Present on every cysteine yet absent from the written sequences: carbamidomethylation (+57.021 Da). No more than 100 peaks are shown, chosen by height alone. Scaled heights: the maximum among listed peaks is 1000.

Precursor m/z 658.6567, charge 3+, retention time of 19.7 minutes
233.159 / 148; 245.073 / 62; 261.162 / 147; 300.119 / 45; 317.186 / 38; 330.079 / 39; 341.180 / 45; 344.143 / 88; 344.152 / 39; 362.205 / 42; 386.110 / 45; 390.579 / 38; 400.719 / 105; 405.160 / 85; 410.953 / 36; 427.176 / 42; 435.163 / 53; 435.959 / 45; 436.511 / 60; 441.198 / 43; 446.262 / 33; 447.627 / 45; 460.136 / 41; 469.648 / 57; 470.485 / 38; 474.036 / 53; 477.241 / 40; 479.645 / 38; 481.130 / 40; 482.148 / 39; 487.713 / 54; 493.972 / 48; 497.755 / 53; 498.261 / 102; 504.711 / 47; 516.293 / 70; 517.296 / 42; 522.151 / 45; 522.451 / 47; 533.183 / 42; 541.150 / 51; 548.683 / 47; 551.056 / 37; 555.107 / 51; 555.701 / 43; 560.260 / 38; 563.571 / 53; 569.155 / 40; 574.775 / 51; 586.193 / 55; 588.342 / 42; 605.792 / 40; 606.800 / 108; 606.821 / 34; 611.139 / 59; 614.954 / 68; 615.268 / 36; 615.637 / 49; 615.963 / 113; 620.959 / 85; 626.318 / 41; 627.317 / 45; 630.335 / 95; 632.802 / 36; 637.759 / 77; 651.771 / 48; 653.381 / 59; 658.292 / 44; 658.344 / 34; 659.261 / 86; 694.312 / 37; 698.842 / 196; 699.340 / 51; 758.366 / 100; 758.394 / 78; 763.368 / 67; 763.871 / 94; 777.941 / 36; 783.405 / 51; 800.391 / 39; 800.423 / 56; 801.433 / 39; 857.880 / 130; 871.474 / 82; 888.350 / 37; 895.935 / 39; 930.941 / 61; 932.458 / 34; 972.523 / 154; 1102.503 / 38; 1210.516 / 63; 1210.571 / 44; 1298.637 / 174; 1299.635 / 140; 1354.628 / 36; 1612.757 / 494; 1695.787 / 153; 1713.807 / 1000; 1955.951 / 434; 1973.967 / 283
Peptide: IFTSESVSEGHPDKVADR
Conf.: almost certain
Not ruled out: nothing close
Elemental formula: C84H132N24O31; Error: -0.4 ppm; Bonds covered: 9 of 17; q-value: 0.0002; Protein: Methionine adenosyltransferase (metK, A0A0H3C5U2); Residues: 7-24; Cleavage: one end was not made by the enzyme; Order not fixed by the main ion series: S6-V7, S8-E9, G10-H11, P12-D13, K14-R18
Marked peaks:
| m/z | ion |
|---|---|
| 261.162 | b2 |
| 341.180 | int(PDK) |
| 344.152 | y3-NH3 |
| 362.205 | b3 |
| 400.719 | y7^2 |
| 405.160 | int(TSES) |
| 497.755 | y9^2 |
| 560.260 | b5-H2O |
| 588.342 | y5 |
| 605.792 | y11^2 |
| 620.959 | y17^3 |
| 698.842 | y13^2 |
| 699.340 | y13^2 isotope |
| 763.368 | y14^2 |
| 763.871 | y14^2 isotope |
| 783.405 | y7-NH3 |
| 800.423 | y7 |
| 801.433 | y7 isotope |
| 930.941 | y17^2 |
| 1210.571 | y11 |
| 1612.757 | y15 |
| 1695.787 | y16-H2O |
| 1713.807 | y16 |

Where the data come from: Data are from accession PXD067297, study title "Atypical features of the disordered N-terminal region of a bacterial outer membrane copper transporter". The origin of the sample is Caulobacter vibrioides NA1000. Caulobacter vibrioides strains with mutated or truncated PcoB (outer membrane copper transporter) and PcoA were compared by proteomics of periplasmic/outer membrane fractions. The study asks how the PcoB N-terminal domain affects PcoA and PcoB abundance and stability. Sample conditions: strain: NA1000; medium: PYE. Protein digestion was performed with trypsin. The instrument used was timsTOF Pro.